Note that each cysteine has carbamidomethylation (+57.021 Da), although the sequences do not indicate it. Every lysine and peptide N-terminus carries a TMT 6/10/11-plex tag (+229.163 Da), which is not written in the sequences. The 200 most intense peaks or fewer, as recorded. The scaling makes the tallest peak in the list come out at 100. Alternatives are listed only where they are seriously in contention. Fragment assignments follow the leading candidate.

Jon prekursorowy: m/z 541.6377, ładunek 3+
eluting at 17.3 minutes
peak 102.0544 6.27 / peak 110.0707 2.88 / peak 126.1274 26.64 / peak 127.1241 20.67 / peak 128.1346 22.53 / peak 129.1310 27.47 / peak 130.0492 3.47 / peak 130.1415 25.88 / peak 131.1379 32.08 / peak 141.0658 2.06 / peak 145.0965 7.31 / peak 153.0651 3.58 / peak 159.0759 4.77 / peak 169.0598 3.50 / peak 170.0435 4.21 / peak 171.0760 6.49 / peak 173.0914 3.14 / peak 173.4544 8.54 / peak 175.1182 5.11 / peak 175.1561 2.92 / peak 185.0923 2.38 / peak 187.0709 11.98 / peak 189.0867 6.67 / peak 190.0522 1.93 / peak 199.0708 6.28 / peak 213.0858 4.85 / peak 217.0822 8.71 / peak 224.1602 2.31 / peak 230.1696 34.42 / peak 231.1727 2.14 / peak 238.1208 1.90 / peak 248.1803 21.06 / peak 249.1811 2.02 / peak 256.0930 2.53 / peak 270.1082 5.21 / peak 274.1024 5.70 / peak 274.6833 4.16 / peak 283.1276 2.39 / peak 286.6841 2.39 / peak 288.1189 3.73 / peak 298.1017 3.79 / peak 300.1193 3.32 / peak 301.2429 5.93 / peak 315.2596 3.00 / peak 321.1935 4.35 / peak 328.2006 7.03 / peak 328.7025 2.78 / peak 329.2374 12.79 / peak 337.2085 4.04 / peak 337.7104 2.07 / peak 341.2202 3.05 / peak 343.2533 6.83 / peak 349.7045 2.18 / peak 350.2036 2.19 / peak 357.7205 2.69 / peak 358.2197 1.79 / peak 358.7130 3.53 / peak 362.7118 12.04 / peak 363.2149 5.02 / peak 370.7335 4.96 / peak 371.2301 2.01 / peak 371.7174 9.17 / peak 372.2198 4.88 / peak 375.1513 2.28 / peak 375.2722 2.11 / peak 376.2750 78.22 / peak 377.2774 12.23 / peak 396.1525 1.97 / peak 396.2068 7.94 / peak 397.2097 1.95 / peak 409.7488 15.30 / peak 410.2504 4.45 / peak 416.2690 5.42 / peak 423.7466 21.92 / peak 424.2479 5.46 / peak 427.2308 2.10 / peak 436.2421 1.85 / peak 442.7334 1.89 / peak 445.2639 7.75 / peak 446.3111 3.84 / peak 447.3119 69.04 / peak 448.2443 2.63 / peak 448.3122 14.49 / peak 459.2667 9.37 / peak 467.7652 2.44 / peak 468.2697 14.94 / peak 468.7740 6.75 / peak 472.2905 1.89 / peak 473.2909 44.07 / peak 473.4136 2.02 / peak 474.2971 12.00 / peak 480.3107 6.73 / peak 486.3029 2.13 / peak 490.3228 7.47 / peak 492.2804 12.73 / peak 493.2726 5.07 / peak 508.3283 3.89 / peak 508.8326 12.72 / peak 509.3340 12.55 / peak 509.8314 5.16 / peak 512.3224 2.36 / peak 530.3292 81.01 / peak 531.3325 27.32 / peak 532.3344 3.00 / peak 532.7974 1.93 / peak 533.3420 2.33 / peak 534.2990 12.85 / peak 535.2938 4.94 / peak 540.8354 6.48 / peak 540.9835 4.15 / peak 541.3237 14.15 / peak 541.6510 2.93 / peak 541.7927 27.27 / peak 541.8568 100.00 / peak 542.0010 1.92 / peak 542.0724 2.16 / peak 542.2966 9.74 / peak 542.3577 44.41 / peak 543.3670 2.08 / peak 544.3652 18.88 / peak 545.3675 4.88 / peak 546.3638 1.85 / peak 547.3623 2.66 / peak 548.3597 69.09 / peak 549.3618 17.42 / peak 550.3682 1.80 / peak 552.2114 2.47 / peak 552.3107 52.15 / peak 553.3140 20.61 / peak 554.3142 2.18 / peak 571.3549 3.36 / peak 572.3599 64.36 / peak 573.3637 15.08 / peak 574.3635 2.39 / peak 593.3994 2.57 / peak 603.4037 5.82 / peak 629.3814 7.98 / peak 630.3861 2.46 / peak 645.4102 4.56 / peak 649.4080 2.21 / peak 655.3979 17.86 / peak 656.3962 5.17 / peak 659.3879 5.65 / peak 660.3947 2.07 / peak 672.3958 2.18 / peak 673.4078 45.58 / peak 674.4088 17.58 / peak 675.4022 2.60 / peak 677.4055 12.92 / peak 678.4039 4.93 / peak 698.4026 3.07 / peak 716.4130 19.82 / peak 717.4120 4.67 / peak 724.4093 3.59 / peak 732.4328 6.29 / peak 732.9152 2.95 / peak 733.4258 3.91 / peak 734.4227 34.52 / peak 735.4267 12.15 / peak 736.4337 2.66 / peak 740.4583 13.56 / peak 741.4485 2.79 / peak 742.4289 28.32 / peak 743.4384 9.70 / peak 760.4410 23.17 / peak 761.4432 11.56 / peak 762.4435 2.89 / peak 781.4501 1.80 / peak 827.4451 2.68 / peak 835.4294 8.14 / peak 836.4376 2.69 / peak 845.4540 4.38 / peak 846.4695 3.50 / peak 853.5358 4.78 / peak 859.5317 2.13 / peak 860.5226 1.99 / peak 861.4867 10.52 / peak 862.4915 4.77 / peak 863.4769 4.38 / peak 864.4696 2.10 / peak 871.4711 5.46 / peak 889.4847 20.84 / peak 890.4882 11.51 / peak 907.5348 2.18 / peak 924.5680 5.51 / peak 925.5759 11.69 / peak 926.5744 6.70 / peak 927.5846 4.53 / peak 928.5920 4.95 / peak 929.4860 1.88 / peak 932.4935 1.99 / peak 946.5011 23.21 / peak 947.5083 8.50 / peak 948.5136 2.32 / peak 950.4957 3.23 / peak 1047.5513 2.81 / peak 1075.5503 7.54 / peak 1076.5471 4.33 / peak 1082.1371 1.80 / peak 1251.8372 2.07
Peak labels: 376.2750 y1, 548.3597 y3, 447.3119 y2, 572.3599 b4, 673.4078 b5, 473.2909 b3, 734.4227 y5, 230.1696 intact tag, 131.1379 reporter ion, 742.4289 b6-18, 129.1310 reporter ion, 126.1274 reporter ion, 130.1415 reporter ion, 946.5011 b8, 760.4410 b6, 128.1346 reporter ion, 889.4847 b7, 127.1241 reporter ion, 716.4130 y5-18, 544.3652 a4, 655.3979 b5-18, 674.4088 b5 13C, 549.3618 y3 13C, 573.3637 b4 13C, 448.3122 y2 13C, 677.4055 y4, 329.2374 b1, 377.2774 y1 13C, 735.4267 y5 13C, 474.2971 b3 13C, 187.0709 internal-EG, 761.4432 b6 13C, 890.4882 b7 13C, 861.4867 a7, 743.4384 b6-18 13C, 217.0822 internal-SE, 947.5083 b8 13C, 1075.5503 b9, 145.0965 internal-TA-28, 189.0867 internal-TS, 171.0760 internal-TS-18, 199.0708 internal-SE-18, 102.0544 imm. E, 301.2429 a1, 274.1024 internal-SEG, 659.3879 y4-18, 871.4711 b7-18, 416.2690 b2, 270.1082 internal-GET-18, 656.3962 b5-18 13C, 678.4039 y4 13C, 545.3675 a4 13C, 159.0759 internal-EG-28, 862.4915 a7 13C, 717.4120 y5-18 13C, 645.4102 a5, 845.4540 y6-18, 1076.5471 b9 13C, 274.6833 y3^2+, 288.1189 internal-GET, 358.7130 y5-18^2+, 169.0598 internal-EG-18, 950.4957 y7, 173.0914 internal-TA, 762.4435 b6 13C2, 1047.5513 a9, 736.4337 y5 13C2, 256.0930 internal-SEG-18, 574.3635 b4 13C2, 948.5136 b8 13C2, 224.1602 y2^2+, 375.1513 internal-TSEG, 231.1727 intact tag 13C, 660.3947 y4-18 13C, 932.4935 y7-18, 550.3682 y3 13C2
Peptide call: VSGVTSEGETAK
Estimated probability: 0.99
Alternative assignments: n/a
Molecular formula: C63[13C]8H121N15[15N]2O25
Calculated monoisotopic mass: 1621.8929 Da
Precursor mass error: -1.0 ppm
Backbone bonds with an ion: 11 of 11
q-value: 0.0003
Neutral mass: 1621.891 Da

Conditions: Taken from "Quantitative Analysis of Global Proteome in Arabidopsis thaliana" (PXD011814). The biological source of the sample is Arabidopsis thaliana. Enzymatic digestion was performed using trypsin. Mass spectrometer Q Exactive, fragmentation HCD.